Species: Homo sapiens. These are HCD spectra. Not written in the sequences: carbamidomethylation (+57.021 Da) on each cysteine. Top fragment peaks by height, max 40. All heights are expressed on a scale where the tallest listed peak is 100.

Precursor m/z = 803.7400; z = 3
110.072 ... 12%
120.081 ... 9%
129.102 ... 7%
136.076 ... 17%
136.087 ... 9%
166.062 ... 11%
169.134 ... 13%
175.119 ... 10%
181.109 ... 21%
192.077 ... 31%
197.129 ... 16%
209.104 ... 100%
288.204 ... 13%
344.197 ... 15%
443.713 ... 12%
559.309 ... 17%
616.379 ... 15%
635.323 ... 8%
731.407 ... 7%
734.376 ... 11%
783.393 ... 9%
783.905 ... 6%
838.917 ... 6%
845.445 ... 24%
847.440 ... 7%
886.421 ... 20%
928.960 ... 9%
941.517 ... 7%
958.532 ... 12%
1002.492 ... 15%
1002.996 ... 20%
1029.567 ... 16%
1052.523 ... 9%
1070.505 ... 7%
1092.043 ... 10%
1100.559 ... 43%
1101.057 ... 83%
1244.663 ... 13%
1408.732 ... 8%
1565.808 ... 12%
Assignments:
Imm-H	110.07
Imm-F	120.08
Imm-Y	136.08
internal PV-CO	169.13
a2	181.11
internal PV	197.13
b2	209.10
internal PVF	344.20
y5	616.38
internal PVFYQ	635.32
y6	731.41
y14 2+	783.39
y15-NH3 2+	838.92
y7	845.45
y15 2+	847.44
y16 2+	928.96
y8-NH3	941.52
y8	958.53
y17 2+	1002.49
y17 2+ M+1	1003.00
y9	1029.57
y19-NH3 2+	1092.04
y19 2+	1100.56
y19 2+ M+1	1101.06
y11	1244.66
y14	1565.81
Interpretation: AHPVFYQGTYSQALNDAKREL selected as M+1, very likely
Calculated mass: 2407.1921 Da
Explained intensity: 75%
Backbone bonds with an ion: 11 of 20
From protein: FAS-associated factor 2 (FAF2, Q96CS3)
Location: 150-170
Organism: Homo sapiens
Order not shown by the fragments: A1-H2, P3-V4, G8-Y10, S11-Q12, A17-L21